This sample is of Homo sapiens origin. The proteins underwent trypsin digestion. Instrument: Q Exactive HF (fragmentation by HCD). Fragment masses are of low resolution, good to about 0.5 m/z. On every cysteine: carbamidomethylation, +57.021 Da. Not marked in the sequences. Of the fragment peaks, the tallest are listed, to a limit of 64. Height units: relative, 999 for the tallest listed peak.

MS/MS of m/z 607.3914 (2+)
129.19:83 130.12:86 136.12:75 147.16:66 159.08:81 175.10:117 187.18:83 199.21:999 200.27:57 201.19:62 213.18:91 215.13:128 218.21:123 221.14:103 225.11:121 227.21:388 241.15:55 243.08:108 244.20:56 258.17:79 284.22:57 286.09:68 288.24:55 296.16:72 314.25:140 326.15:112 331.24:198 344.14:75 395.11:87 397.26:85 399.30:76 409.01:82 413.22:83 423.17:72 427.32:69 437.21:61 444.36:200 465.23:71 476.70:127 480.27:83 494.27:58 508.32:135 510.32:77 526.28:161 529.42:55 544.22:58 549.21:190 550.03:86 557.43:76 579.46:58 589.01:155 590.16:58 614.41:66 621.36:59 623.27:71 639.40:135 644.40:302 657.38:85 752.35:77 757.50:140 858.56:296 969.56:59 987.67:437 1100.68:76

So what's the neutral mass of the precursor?
Applying (m/z − 1.00728) × 2 yields 1212.768 Da.

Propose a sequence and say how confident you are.
LLETLSLLLAK (almost certain)

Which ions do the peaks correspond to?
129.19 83 y1-H2O
130.12 86 y1-NH3
136.12 75 unknown
147.16 66 y1
159.08 81 unknown
175.10 117 unknown
187.18 83 unknown
199.21 999 a2
200.27 57 unknown
201.19 62 y2-NH3
213.18 91 unknown
215.13 128 unknown
218.21 123 y2
221.14 103 unknown
225.11 121 unknown
227.21 388 b2
241.15 55 unknown
243.08 108 unknown
244.20 56 unknown
258.17 79 unknown
284.22 57 unknown
286.09 68 unknown
288.24 55 unknown
296.16 72 unknown
314.25 140 y3-NH3
326.15 112 unknown
331.24 198 y3
344.14 75 unknown
395.11 87 unknown
397.26 85 unknown
399.30 76 unknown
409.01 82 unknown
413.22 83 unknown
423.17 72 unknown
427.32 69 y4-NH3
437.21 61 unknown
444.36 200 y4
465.23 71 unknown
476.70 127 unknown
480.27 83 unknown
494.27 58 y9^2
508.32 135 unknown
510.32 77 unknown
526.28 161 unknown
529.42 55 unknown
544.22 58 unknown
549.21 190 unknown
550.03 86 unknown
557.43 76 y5
579.46 58 unknown
589.01 155 unknown
590.16 58 unknown
614.41 66 unknown
621.36 59 unknown
623.27 71 unknown
639.40 135 b6-H2O
644.40 302 y6
657.38 85 b6
752.35 77 unknown
757.50 140 y7
858.56 296 y8
969.56 59 y9-H2O
987.67 437 y9
1100.68 76 y10

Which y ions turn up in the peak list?
y1, y2, y3, y4, y5, y6, y7, y8, y9 and y10.